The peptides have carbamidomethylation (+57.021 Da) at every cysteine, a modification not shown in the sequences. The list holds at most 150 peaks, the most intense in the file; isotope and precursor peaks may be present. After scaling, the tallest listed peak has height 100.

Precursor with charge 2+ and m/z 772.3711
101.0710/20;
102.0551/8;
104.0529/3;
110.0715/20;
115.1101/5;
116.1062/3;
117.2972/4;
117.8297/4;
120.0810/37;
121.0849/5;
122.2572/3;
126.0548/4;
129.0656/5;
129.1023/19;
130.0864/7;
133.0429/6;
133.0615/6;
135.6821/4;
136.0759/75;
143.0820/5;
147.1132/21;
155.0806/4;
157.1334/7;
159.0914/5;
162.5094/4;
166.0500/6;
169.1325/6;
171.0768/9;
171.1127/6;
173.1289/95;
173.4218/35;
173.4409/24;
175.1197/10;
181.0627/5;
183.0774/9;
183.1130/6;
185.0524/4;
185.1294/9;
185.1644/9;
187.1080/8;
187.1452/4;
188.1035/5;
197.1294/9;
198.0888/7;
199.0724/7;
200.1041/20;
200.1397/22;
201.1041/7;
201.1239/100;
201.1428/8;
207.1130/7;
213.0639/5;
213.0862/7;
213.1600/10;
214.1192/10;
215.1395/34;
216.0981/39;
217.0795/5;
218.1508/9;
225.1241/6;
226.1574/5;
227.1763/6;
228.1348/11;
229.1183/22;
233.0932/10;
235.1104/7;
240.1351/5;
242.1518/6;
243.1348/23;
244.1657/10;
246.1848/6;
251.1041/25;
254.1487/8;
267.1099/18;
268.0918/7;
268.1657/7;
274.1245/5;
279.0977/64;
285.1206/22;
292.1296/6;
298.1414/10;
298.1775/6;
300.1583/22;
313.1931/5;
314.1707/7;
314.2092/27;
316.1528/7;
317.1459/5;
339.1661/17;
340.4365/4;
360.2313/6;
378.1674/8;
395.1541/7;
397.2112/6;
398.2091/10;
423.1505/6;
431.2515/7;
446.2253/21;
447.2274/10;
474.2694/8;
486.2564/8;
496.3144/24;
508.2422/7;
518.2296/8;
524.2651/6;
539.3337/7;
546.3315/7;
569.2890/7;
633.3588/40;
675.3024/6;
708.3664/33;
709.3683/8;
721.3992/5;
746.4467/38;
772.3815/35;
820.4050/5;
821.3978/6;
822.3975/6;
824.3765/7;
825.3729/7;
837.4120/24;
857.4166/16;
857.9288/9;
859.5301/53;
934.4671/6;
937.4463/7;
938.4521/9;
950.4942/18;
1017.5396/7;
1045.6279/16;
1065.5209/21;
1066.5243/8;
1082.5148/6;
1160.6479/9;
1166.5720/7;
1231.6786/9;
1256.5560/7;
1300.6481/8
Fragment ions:
- 102.0551: imm(E)
- 120.0810: imm(F)
- 121.0849: imm(F) isotope
- 129.1023: y1-H2O
- 130.0864: y1-NH3
- 136.0759: imm(Y)
- 147.1132: y1
- 246.1848: y2
- 251.1041: a2
- 279.0977: b2
- 298.1414: internal-DVT-H2O
- 316.1528: internal-DVT
- 378.1674: b3
- 474.2694: y4
- 524.2651: y9-H2O 2+
- 708.3664: y6
- 709.3683: y6 isotope
- 837.4120: y7
- 950.4942: y8
- 1065.5209: y9
- 1066.5243: y9 isotope
- 1166.5720: y10
Rank 1: YDVTDLESFNNVK 99%
Modifications: none
Calculated monoisotopic mass: 1542.7202 Da
Precursor error: +4.8 ppm
Matched intensity: 23%
Precursor neutral mass: 1542.728 Da
Residues the ladder does not order: Y1-D2, S8-F9

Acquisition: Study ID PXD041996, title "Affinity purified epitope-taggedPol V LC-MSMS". The sample derives from Arabidopsis thaliana. Recorded for this sample: strain: T87 cell line; material: cultured cells; genotype: stably expressing 3xFLAG-10xHis-NRPE1 and GFP; extract: anti-FLAG affinity purified Pol V complex; medium: JPL3 medium. Proteolysis: trypsin. Fragmentation: HCD; instrument: Q Exactive.